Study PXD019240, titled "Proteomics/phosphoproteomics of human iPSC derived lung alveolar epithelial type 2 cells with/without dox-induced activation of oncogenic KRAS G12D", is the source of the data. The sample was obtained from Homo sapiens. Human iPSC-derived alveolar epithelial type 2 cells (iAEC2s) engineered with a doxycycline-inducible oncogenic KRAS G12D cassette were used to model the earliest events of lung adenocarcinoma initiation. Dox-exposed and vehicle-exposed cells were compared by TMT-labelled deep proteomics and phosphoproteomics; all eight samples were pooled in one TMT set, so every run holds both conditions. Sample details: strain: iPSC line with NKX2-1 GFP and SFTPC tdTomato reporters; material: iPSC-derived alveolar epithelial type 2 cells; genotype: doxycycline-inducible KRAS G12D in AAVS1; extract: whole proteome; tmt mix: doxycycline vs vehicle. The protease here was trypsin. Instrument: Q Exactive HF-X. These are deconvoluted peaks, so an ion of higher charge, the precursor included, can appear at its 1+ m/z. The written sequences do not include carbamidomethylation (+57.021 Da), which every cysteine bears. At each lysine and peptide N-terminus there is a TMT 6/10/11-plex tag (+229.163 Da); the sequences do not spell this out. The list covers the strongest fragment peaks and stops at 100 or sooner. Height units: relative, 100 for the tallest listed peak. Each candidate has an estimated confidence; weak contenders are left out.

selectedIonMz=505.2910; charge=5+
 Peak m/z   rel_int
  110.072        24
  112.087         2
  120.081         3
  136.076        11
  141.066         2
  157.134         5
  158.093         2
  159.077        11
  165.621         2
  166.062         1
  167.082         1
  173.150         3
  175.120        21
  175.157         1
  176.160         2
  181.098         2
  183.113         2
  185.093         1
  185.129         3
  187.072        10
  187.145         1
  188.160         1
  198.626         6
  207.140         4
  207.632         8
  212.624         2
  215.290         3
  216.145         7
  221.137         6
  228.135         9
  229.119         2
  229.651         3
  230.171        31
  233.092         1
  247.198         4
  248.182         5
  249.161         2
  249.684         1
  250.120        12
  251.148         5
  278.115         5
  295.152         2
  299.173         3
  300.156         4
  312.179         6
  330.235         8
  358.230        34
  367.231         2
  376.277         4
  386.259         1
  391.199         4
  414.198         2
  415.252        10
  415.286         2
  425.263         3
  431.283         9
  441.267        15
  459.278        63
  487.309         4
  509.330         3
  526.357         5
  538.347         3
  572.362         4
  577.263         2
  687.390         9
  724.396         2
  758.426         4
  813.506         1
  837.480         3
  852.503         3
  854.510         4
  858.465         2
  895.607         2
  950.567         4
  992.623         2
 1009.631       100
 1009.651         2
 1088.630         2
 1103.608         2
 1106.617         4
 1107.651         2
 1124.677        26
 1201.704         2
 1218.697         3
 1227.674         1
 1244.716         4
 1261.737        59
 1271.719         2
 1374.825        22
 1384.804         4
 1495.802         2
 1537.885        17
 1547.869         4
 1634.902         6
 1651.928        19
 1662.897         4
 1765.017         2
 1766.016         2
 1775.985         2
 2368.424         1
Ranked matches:
1. QTLDALNYLHDNKIIHR (confident)
Precursor error: +0.6 ppm | Protein match: STE20-like serine/threonine-protein kinase (SLK, Q9H2G2) | Position in protein: 138-154 | Order taken from the database: none
Annotated peaks:
- y1, 175.120
- y2, 312.179
- y3, 425.263
- y4, 538.347
- y5, 895.607
- y6, 1009.651
- y7, 1124.677
- y8, 1261.737
- y9, 1374.825
- y10, 1537.885
- y11, 1651.928
- y12, 1765.017
- b1, 358.230
- b2, 459.278
- b3, 572.362
- b4, 687.390
- b5, 758.426
- y1-NH3, 158.093
- y2-NH3, 295.152
- y6-NH3, 992.623
- y7-NH3, 1107.651
- y8-NH3, 1244.716
- y11-NH3, 1634.902
- b2-H2O, 441.267
- a1, 330.235
- a2, 431.283
- int. AL-CO, 157.134
- int. DA-CO, 159.077
- int. AL, 185.129
- int. DA, 187.072
- int. LN, 228.135
- int. LD, 229.119
- int. NY-CO, 250.120
- int. NY, 278.115
- int. ALN, 299.173
- int. LDA, 300.156
- int. LNY, 391.199
- int. DALN, 414.198
- int. HDNK, 724.396
- H immonium, 110.072
- R-NH3 immonium, 112.087
- Y immonium, 136.076
- tag ion, 230.171
- y12 iso1, 1766.016